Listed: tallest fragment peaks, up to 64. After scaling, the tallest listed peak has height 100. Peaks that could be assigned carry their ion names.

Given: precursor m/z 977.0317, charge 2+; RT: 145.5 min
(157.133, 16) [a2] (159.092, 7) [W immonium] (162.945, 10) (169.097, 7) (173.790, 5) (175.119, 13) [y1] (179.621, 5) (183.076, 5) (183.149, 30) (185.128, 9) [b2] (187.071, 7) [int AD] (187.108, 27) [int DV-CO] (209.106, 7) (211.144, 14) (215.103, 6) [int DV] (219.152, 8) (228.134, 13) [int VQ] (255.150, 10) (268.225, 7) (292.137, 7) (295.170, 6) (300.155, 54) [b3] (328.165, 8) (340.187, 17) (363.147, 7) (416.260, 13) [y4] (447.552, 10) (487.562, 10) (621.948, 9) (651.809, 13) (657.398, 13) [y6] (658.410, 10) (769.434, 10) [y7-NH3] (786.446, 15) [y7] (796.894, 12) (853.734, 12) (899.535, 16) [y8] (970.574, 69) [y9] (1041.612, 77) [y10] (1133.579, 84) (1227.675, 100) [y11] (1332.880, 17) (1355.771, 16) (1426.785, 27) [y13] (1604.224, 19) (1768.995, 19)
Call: IADVQAQWAALEQLAAVR, 0.99
Mods: none
Molecular formula: C87H141N25O26
Theoretical neutral mass: 1952.0480 Da
Error: +0.5 ppm
Bonds covered: 11 of 17
Neutral mass: 1952.049 Da
Stretches of unproven order: I1-A2, V4-Q5, A6-Q7, Q13-L14, A15-V17

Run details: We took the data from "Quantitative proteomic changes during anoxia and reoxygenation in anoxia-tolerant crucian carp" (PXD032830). Tissue lysis, acetone precipitation, reduction and alkylation, trypsin digestion, ZipTip C18 cleanup; nano-LC on a 50 cm PepMap C18 column with a Q Exactive, data-dependent top-10 HCD, label-free quantification. Sample details: organism: Carassius carassius. The proteins had been digested by trypsin. The peptides were measured on Q Exactive.